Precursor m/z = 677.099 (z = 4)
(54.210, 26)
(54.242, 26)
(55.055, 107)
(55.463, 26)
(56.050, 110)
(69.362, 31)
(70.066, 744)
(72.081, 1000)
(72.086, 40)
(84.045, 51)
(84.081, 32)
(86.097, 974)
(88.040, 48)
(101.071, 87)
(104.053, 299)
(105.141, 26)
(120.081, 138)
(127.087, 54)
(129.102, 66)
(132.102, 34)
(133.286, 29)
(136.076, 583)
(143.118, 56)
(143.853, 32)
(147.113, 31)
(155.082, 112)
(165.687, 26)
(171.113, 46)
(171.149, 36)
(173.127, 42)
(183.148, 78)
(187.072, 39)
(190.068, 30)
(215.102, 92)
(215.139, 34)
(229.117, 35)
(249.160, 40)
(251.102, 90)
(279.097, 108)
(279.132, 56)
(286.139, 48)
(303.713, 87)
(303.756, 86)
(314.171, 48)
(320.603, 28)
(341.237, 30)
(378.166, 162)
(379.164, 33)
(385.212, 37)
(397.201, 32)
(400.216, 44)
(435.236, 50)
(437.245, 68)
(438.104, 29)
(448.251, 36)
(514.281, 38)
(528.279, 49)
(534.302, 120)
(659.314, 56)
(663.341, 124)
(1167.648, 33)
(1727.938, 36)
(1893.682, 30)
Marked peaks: {"72.081": "imm(V)", "86.097": "imm(L/I)", "70.066": "imm(P)", "136.076": "imm(Y)", "104.053": "imm(M)", "378.166": "int(VDY)", "663.341": "y5", "534.302": "y4", "155.082": "int(PG)", "279.097": "int(DY)", "215.102": "int(VD)", "251.102": "int(DY-CO)", "101.071": "imm(Q)", "437.245": "y7 2+", "143.118": "int(AV-CO)", "659.314": "b6", "279.132": "y2", "127.087": "int(PG-CO)", "84.045": "imm(E-H2O)", "435.236": "y3", "528.279": "b5", "314.171": "int(VVD)", "88.040": "a1", "286.139": "int(DAV)", "171.113": "int(AV)", "400.216": "b4", "187.072": "int(DA)", "514.281": "y9 2+", "229.117": "int(LD)", "84.081": "imm(K-NH3)"}
Proposed peptides:
1) DKGVQMMLDAVVDYLPGPLEVRPY | 90%
PTMs: none; Chemical formula: C122H193N29O36S2; Explained intensity: 78%; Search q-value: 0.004; Protein's organism: Fructobacillus tropaeoli; Measured neutral mass: 2704.367 Da; Specificity: one end was not made by the enzyme

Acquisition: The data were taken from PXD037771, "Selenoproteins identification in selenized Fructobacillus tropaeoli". Taxonomy: Fructobacillus tropaeoli. The study examines how the lactic acid bacterium Fructobacillus tropaeoli CRL 2034 makes selenoproteins. Cells were grown with 0 or 5 ppm selenium, and their cell-free extracts were separated by size-exclusion chromatography with selenium detection by ICP-MS. The main selenium peak was then digested and analysed by shotgun proteomics. Sample details: strain: CRL 2034; material: cell-free extract; medium: MRSf; time: 24 h growth; extract: size-exclusion chromatography selenium peak fraction, trypsin digest. enzyme=trypsin. Instrument and fragmentation method: Q Exactive HF, HCD.